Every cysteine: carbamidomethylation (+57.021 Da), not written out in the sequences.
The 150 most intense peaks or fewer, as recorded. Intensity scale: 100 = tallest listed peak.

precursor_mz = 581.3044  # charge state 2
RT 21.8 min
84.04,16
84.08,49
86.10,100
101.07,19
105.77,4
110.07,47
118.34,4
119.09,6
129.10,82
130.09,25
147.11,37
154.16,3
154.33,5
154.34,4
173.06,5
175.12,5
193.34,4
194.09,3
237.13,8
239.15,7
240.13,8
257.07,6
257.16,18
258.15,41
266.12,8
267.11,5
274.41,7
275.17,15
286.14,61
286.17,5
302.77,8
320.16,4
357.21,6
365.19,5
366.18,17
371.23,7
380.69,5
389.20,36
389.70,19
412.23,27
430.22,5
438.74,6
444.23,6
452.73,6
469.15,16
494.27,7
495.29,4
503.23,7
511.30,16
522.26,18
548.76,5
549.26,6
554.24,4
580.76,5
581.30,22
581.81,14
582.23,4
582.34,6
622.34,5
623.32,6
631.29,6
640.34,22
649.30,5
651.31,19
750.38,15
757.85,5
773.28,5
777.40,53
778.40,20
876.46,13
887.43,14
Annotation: 147.11 y1 | 275.17 y2 | 412.23 y3 | 511.30 y4 | 640.34 y5 | 777.40 y6 | 389.20 y6^2 | 876.46 y7 | 438.74 y7^2 | 495.29 y8^2 | 173.06 b2 | 286.14 b3 | 522.26 b5 | 651.31 b6 | 750.38 b7 | 887.43 b8 | 444.23 b8^2 | 129.10 y1-H2O | 130.09 y1-NH3 | 257.16 y2-H2O | 494.27 y4-NH3 | 622.34 y5-H2O | 623.32 y5-NH3 | 380.69 y6-NH3^2 | 430.22 y7-NH3^2 | 258.15 a3 | 581.30 parent^2 | 237.13 int. VH | 266.12 int. HQ | 267.11 int. HE | 365.19 int. VHQ | 366.18 int. VHE | 503.23 int. HEVH | 84.04 imm E-H2O | 84.08 imm K-NH3 | 86.10 imm L/I | 101.07 imm Q | 110.07 imm H | 389.70 y6^2 13C | 581.81 parent^2 13C | 778.40 y6 13C
Leading candidate: GDLVHEVHQK
Certainty: high
Modified residues: none
Calculated mass: 1160.5938 Da
Precursor mass error: +0.4 ppm
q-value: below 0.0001
From protein: Alpha-mannosidase (LManII, Q8IPB7)
Protein positions: 679-688
Organism: Drosophila melanogaster
Stretches of unproven order: G1-D2

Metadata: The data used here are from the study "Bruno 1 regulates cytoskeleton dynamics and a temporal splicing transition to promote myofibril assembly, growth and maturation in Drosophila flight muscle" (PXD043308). The sample material stems from Drosophila melanogaster. Recorded for this sample: material: flight muscle. Proteins were subjected to digestion with trypsin. Fragmentation by HCD; spectra measured on Q Exactive HF.